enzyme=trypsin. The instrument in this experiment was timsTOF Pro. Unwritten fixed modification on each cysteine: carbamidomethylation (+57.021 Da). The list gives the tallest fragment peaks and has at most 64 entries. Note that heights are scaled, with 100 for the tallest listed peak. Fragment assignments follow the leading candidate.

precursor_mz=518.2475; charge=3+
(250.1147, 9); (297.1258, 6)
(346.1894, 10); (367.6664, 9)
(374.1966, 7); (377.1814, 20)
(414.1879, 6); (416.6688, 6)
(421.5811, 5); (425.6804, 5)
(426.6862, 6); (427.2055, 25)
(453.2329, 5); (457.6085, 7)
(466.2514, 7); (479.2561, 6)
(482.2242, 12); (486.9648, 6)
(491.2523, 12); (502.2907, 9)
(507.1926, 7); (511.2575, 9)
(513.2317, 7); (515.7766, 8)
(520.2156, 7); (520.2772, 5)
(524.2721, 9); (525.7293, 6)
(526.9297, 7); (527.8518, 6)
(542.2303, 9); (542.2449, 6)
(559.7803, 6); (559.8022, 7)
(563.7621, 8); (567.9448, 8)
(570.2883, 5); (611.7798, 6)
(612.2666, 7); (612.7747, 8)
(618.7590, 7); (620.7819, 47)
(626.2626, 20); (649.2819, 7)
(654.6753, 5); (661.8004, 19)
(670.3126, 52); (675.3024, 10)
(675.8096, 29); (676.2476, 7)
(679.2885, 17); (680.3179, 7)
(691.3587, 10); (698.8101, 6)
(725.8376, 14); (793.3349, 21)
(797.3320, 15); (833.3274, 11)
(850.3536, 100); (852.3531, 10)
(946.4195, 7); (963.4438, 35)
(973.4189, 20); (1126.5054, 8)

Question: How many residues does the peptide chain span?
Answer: Peptide length = 13 residues.

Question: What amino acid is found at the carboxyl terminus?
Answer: It is arginine (R).

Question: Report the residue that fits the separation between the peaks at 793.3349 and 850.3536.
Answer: Measured gap 57.0187 versus residue mass 57.0215: a match to glycine (G).

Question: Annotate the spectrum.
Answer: y3 +HDR = 427.2055 | y4 +D = 542.2303 | y5 +H = 679.2885 | y6 +N = 793.3349 | y7 +G = 850.3536 | y7^2 = 425.6804 | y8 +I = 963.4438 | y8^2 = 482.2242 | y10^2 +NY = 620.7819 | y10^3 = 414.1879 | y11^2 +V = 670.3126 | b10^2 = 563.7621 | y7-NH3 = 833.3274 | y7-H2O^2 = 416.6688 | y8-NH3 = 946.4195 | y10-H2O^2 = 611.7798 | y10-NH3^2 = 612.2666 | y11-NH3^2 = 661.8004 | internal VNY = 377.1814

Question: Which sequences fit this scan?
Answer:
1) NVVNYIGNHDHDR: firm, 99%